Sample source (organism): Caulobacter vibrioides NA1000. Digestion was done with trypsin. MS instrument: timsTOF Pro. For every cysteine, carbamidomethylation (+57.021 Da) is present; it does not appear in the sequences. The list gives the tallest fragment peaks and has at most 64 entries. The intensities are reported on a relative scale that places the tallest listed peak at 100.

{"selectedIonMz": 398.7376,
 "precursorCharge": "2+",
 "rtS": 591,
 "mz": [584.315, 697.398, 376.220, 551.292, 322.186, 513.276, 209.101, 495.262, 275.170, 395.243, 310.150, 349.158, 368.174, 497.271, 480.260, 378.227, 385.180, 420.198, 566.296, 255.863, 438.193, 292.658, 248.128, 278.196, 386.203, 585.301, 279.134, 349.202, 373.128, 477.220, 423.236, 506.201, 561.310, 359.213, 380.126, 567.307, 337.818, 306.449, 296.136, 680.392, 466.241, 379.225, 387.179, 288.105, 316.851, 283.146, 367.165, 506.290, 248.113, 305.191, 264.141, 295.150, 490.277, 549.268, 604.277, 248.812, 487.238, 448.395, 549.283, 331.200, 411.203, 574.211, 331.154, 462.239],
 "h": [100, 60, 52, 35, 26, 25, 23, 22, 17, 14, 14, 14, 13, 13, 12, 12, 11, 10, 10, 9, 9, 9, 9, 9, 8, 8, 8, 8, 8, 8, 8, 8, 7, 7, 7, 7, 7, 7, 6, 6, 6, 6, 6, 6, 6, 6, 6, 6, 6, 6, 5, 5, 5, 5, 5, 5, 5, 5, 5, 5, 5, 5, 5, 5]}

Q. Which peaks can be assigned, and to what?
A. y6 = 584.32, y7 = 697.40, y4 = 376.22, internal LAH = 322.19, y5 = 513.28, y5-H2O = 495.26, y3 = 275.17, internal AHT = 310.15, y6-H2O = 566.30, y6++ = 292.66, y7++ = 349.20, internal LAHT = 423.24, b6-H2O = 561.31, internal HTG = 296.14

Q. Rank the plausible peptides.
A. VLAHTGAK
Reliability: high, 99%
Other contenders: none in contention

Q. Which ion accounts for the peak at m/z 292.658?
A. Ion y6++ is the peak at m/z 292.658: the last 6 residues (AHTGAK), charge 2+.

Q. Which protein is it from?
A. 2-nitropropane dioxygenase family protein (CCNA_01641, A0A0H3C7X3), residues 5 to 12.

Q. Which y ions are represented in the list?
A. y3, y4, y5, y6 and y7.

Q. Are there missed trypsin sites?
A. No site was missed.